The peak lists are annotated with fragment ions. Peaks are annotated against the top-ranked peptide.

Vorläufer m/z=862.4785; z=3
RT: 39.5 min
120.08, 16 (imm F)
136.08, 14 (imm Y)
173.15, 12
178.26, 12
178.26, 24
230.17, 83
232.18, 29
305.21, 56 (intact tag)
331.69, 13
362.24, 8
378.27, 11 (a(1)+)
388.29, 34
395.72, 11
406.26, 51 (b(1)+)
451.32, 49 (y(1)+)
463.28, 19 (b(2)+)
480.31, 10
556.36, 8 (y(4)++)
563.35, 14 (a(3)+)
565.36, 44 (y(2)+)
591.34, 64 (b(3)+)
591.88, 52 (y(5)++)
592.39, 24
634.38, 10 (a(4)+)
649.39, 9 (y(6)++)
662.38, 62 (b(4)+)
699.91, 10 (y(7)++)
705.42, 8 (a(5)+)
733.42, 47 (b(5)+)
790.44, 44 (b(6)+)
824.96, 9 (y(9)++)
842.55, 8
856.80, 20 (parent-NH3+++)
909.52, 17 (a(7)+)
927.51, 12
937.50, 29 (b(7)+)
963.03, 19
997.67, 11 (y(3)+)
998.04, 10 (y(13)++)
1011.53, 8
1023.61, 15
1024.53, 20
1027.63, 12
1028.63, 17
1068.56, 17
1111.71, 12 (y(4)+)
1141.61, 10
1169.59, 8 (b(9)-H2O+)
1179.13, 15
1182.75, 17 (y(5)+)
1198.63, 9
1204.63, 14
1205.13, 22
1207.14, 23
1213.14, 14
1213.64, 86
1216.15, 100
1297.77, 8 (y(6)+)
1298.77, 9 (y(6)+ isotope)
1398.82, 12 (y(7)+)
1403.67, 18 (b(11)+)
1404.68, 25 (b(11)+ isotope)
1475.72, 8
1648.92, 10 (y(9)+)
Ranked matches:
1. [+304.2071]-TGQAAGFSYTDANK[+304.2071]NK[+304.2071] (0.99)
Modified residues: a TMTpro tag on the N-terminus, a TMTpro tag on K14 and a TMTpro tag on K16
Formula: C95[13C]21H184N24[15N]6O35
Explained intensity: 54%
Bond coverage: 14 of 15
Protein match: Cytochrome c, somatic (Cycs, P62897)
Protein's organism: Mus musculus
Measured neutral mass: 2584.414 Da
Residues whose order the peaks leave open: S8-Y9

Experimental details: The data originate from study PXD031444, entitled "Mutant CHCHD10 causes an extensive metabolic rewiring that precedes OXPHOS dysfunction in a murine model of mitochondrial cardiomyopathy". In terms of species, the sample is from Mus musculus. Conditions of this sample: material: heart. Protease for the digest: trypsin. Spectra were acquired by HCD fragmentation; the instrument was Orbitrap Fusion Lumos.